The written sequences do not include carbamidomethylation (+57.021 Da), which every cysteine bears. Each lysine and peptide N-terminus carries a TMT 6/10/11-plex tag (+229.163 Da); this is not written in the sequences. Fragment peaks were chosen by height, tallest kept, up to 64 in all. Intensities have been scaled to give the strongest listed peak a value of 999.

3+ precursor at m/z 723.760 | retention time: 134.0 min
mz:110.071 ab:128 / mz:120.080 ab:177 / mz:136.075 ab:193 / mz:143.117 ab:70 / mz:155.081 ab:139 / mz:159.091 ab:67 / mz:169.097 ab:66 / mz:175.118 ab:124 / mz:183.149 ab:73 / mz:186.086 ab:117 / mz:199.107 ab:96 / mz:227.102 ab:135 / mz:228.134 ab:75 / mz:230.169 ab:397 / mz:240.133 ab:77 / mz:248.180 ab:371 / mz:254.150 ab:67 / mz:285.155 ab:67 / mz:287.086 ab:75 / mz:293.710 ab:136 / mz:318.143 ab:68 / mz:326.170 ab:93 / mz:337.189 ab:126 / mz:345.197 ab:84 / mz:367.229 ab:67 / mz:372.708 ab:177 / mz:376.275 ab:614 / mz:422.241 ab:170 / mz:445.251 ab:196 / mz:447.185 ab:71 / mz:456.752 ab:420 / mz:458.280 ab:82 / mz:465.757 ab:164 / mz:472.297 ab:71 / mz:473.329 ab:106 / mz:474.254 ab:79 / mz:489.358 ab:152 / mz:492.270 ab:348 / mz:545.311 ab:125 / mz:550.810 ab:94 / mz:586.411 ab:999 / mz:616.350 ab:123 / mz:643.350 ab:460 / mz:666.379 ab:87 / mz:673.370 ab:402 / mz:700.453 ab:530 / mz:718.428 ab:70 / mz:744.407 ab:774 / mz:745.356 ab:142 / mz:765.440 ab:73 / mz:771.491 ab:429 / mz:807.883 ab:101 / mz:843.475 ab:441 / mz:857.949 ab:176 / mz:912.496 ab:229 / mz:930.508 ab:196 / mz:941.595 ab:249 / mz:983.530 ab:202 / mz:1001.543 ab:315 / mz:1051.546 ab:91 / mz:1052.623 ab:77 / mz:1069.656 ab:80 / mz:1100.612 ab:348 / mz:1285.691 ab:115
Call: DLSAGAVSAVQGIANPIK, probability 0.99
Mods: only the fixed ones
Source protein: Isoaspartyl peptidase/L-asparaginase (ASRGL1, A0ABI8ARW8)
Residues: 261-278
Observed mass: 2168.258 Da
Residues whose order the peaks leave open: none
Fragment annotation:
y1 376.275
y2 489.358
y3 586.411
y3++ 293.710
y4 700.453
y5 771.491
y7 941.595
y8 1069.656
b1 345.197
b2 458.280
b3 545.311
b4 616.350
b5 673.370
b6 744.407
b7 843.475
b8 930.508
b9 1001.543
b10 1100.612
b12 1285.691
y8-NH3 1052.623
b8-H2O 912.496
b9-H2O 983.530
int. QG 186.086
int. VQ 228.134
int. VQG 285.155
tag ion 230.169

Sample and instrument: Sampled organism(s): Felis catus. Digestion protease: trypsin. Source instrument: Orbitrap Fusion Lumos.